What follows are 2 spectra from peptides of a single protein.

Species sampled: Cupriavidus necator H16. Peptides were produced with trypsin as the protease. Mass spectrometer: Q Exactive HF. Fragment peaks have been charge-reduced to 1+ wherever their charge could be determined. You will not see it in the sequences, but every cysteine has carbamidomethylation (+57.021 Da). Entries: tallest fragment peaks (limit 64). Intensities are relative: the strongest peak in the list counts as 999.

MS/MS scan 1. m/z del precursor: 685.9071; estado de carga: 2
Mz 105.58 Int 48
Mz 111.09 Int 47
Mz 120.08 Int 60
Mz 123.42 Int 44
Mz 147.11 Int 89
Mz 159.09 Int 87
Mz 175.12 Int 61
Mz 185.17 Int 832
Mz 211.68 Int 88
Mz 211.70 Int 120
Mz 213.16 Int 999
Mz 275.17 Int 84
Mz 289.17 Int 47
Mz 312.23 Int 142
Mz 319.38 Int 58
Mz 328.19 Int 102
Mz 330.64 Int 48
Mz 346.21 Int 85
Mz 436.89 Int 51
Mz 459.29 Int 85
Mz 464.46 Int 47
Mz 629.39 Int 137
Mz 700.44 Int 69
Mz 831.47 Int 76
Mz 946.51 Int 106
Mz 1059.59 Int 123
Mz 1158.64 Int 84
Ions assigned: 147.11 y1 | 275.17 y3 | 346.21 y4 | 459.29 y5 | 629.39 y7 | 700.44 y8 | 831.47 y9 | 946.51 y10 | 1059.59 y11 | 1158.64 y12 | 213.16 b2 | 312.23 b3 | 185.17 a2 | 328.19 VLD internal
Sequence: VLVLDMAGLLAGAK (prob. 99%)

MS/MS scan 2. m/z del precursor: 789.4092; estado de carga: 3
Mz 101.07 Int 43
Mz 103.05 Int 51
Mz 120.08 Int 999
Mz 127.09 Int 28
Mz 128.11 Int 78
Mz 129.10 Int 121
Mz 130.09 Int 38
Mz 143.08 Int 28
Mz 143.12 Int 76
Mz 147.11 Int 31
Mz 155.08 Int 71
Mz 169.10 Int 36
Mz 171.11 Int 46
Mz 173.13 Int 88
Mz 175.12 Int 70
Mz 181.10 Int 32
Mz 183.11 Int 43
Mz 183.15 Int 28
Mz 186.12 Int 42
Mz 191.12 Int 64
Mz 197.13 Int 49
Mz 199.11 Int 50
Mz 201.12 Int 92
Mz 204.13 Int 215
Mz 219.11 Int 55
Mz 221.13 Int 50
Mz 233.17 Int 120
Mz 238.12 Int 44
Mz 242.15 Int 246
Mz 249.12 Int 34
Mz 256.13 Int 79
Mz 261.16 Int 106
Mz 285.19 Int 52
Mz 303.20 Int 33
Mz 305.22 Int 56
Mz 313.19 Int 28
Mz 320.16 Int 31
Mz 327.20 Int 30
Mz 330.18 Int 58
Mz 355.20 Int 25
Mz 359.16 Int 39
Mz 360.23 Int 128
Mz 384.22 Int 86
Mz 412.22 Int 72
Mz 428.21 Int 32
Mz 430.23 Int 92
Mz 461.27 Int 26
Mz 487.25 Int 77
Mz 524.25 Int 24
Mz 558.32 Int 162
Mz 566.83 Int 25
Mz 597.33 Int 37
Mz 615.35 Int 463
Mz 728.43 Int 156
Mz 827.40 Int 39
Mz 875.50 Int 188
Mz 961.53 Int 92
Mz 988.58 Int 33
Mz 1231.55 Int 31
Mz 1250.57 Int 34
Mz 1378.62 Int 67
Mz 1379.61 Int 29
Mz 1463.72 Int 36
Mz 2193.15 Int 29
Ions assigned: 147.11 y1 | 204.13 y2 | 303.20 y3 | 360.23 y4 | 461.27 y5 | 558.32 y6 | 615.35 y7 | 728.43 y8 | 875.50 y9 | 988.58 y10 | 242.15 b3 | 313.19 b4 | 428.21 b5 | 827.40 b8 | 1378.62 b13 | 129.10 y1-H2O | 130.09 y1-NH3 | 186.12 y2-H2O | 285.19 y3-H2O | 597.33 y7-H2O | 101.07 a2 | 127.09 GP-CO internal | 143.12 GL-CO internal | 155.08 GP internal | 171.11 GL internal | 181.10 PT-H2O internal | 199.11 PT internal | 233.17 FL-CO internal | 238.12 GPT-H2O internal | 256.13 GPT internal | 261.16 FL internal | 355.20 PTGV internal | 412.22 PTGVG internal | 120.08 imm(F)
Sequence: AGLADENRPYGSFLFLGPTGVGK (prob. 99%)

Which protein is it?
Chaperone protein ClpB (clpB1, Q0K9H5).

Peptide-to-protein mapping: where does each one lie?
VLVLDMAGLLAGAK (236-249), AGLADENRPYGSFLFLGPTGVGK (592-614).

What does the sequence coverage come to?
37 of 862 amino acid residues (4%).